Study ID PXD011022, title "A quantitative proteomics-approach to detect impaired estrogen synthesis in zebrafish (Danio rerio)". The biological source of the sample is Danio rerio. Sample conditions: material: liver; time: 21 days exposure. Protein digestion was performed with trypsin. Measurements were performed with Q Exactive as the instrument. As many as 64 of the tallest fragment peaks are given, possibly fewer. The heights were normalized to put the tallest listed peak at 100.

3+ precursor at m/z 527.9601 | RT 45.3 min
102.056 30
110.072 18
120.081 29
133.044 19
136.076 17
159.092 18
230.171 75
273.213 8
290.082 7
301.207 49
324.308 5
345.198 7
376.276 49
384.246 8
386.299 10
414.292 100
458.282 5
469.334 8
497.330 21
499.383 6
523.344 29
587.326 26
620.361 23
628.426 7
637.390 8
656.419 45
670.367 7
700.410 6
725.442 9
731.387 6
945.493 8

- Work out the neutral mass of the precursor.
  The expression (m/z − 1.00728) × 3 evaluates to 1580.858 Da.

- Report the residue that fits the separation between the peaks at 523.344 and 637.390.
  For a gap of 114.046, the match is asparagine (N), with residue mass 114.043.

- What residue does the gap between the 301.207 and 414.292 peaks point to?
  Gap 113.085: leucine or isoleucine (L/I), residue mass 113.084.

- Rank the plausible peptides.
  (tmt)-ALLEC(cam)ENFK(tmt)
How sure: 0.99

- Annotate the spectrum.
  376.276 y(1), 523.344 y(2), 637.390 y(3), 301.207 b(1), 414.292 b(2), 656.419 b(4), 945.493 b(6), 620.361 y(3)-NH3, 273.213 a(1), 386.299 a(2), 499.383 a(3), 628.426 a(4), 290.082 internal EC(cam), 102.056 imm. E, 120.081 imm. F, 133.044 imm. C(cam), 230.171 whole tag

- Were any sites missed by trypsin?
  Missed sites: 0.

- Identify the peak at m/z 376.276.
  You are looking at y(1) at m/z 376.276, which corresponds to the last residue (K), charge 1+.

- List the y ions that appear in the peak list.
  y1, y2 and y3.